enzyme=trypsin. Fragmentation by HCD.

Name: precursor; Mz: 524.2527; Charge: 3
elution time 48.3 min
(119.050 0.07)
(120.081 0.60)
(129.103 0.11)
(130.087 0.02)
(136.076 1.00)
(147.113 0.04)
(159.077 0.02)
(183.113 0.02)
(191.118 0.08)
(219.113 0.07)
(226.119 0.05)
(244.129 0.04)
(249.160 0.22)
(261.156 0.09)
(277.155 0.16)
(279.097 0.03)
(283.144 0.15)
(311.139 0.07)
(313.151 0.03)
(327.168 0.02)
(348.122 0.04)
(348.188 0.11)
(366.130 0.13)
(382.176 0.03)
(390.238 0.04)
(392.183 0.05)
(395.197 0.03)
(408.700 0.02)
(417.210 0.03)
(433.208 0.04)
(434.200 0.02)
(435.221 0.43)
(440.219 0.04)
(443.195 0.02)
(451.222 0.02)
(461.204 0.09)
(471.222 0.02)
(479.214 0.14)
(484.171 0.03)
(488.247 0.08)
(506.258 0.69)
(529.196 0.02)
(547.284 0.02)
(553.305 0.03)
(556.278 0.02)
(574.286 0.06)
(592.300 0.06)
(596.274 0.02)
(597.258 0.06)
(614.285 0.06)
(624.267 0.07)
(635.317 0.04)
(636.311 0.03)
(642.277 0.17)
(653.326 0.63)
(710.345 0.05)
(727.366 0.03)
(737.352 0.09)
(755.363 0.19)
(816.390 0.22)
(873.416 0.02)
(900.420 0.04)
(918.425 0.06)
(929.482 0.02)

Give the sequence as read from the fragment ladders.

Precursor neutral mass is 1569.736 Da (m/z 524.2527, charge state 3+).

y-ion series, C-terminus onward, starting at 19.018 (water plus a proton):
y1 147.113: +128.095 = K
y2 261.156: +114.043 = N
y3 348.188: +87.032 = S
y4 435.221: +87.033 = S
y5 506.258: +71.037 = A
y6 653.326: +147.068 = F
y7 816.390: +163.064 = Y
y8 929.482: +113.092 = L/I
How far from the last y ion to MH+? 641.26 = residues left unassigned

We read the b series from the N-terminus, starting from a proton (1.007):
b2 277.155: +276.148 = a gap that fits L/I + Y (order open)
b4 479.214: +202.059 = a gap that fits A + M, or D + S (order open)
b5 642.277: +163.063 = Y
b6 755.363: +113.086 = L/I
b7 918.425: +163.062 = Y

What the steps support is (276.148 Da)(202.059 Da)YLYFASSNK; they leave the rest open. I and L are not distinguished.

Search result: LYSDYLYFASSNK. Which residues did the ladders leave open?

LY weighs 276.147, for the gap of 276.148.
SD weighs 202.059, for the gap of 202.059.
The peptide's calculated mass is 1569.735 Da.

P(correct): 99%
Peak assignments: Imm-F (120.081); y1-H2O (129.103); y1-NH3 (130.087); Imm-Y (136.076); y1 (147.113); internal-AS (159.077); internal-FA-CO (191.118); internal-FA (219.113); y2-NH3 (244.129); a2 (249.160); y2 (261.156); b2 (277.155); internal-DY (279.097); internal-YF-CO (283.144); internal-YF (311.139); y6 2+ (327.168); internal-YSD-H2O (348.122); y3 (348.188); internal-YSD (366.130); internal-YFA (382.176); internal-DYL (392.183); y7 2+ (408.700); y4-H2O (417.210); y4 (435.221); internal-YLY (440.219); a4 (451.222); b4-H2O (461.204); b4 (479.214); y5-H2O (488.247); y5 (506.258); internal-YSDY (529.196); a5 (614.285); b5-H2O (624.267); y6-H2O (635.317); b5 (642.277); y6 (653.326); a6 (727.366); b6-H2O (737.352); b6 (755.363); y7 (816.390); b7-H2O (900.420); b7 (918.425); y8 (929.482)